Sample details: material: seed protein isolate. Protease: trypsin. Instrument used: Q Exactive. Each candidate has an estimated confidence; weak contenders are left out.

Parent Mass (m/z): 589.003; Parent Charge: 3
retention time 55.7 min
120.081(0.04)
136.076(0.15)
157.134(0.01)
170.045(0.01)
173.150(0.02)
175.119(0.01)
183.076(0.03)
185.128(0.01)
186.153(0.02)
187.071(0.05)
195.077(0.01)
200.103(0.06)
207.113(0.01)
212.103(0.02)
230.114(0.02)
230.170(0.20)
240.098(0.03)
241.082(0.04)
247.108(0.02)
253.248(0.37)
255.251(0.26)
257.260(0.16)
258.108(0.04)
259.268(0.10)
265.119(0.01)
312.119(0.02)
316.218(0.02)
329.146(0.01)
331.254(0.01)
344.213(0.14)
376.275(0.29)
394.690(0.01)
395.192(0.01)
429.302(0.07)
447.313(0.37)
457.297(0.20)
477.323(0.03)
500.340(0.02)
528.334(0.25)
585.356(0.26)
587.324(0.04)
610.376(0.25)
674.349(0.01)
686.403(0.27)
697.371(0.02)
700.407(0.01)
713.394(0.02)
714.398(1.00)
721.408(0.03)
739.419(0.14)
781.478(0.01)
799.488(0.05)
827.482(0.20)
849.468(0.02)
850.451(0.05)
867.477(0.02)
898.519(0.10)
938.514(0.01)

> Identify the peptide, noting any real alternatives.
{"[TMT6plex]-NLAGEIAQEYAK[TMT6plex]": 0.99}

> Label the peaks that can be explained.
immonium Y = 136.076 | internal-LA-CO = 157.134 | internal-LA = 185.128 | internal-GE = 187.071 | internal-AQ = 200.103 | internal-QE-CO = 230.114 | cleaved tag = 230.170 | internal-QE-H2O = 240.098 | internal-QE = 258.108 | a1 = 316.218 | internal-AQE = 329.146 | b1 = 344.213 | y1 = 376.275 | a2 = 429.302 | y2 = 447.313 | b2 = 457.297 | a3 = 500.340 | b3 = 528.334 | b4 = 585.356 | y3 = 610.376 | a5 = 686.403 | b5-NH3 = 697.371 | b5 = 714.398 | y4-H2O = 721.408 | y4 = 739.419 | a6 = 799.488 | b6 = 827.482 | y5-H2O = 849.468 | y5-NH3 = 850.451 | y5 = 867.477 | b7 = 898.519 | y6 = 938.514

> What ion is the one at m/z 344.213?
m/z 344.213 is assigned as b1, that is, the first residue (N), charge 1+.

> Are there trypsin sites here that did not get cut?
No missed cleavages.